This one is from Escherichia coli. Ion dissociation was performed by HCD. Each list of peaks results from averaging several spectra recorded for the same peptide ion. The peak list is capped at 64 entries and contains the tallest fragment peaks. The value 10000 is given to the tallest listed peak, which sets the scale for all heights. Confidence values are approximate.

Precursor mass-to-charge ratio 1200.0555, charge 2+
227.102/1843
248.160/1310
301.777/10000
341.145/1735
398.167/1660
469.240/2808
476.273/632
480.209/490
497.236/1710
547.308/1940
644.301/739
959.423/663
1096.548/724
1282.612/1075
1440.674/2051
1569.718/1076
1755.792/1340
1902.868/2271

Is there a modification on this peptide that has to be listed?
None to report.

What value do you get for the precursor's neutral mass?
First m/z − 1.00728, then × 2: 2398.096 Da.

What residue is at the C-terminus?
It is lysine (K).

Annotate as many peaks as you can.
248.160	y(2) +TK
476.273	y(4) +DI
547.308	y(5) +A
1096.548	y(10)
1282.612	y(12) +GE
1440.674	y(14) +SA
1569.718	y(15) +E
1755.792	y(16) +W
1902.868	y(17) +F
227.102	b(2) +PE
341.145	b(3) +N
398.167	b(4) +G
497.236	b(5) +V
644.301	b(6) +F
959.423	b(8) +WE
480.209	b(5)-NH3
469.240	a(5)

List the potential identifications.
1. PENGVFWESAGEGEYTVADITK | confident